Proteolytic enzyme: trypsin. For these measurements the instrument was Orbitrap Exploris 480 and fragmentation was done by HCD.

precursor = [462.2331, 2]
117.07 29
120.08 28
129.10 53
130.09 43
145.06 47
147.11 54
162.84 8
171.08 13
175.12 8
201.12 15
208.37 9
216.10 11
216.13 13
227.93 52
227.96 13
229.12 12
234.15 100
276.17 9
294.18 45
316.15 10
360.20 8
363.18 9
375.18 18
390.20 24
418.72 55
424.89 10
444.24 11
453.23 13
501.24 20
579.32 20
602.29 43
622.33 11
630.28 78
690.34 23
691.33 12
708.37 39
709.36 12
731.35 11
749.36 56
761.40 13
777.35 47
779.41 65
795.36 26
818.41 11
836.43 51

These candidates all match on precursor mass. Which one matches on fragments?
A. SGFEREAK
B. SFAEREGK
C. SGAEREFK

Best fit: C

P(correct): 99%
Assignments:
- y1, 147.11
- y2, 294.18
- y4, 579.32
- y5, 708.37
- y6, 779.41
- y6++, 390.20
- y7, 836.43
- y7++, 418.72
- b2, 145.06
- b3, 216.10
- b6, 630.28
- b7, 777.35
- y1-H2O, 129.10
- y1-NH3, 130.09
- y2-H2O, 276.17
- y5-NH3, 691.33
- y6-H2O, 761.40
- y7-H2O, 818.41
- a2, 117.07
- a6, 602.29
- a7, 749.36
- precursor-H2O++, 453.23
- Imm-F, 120.08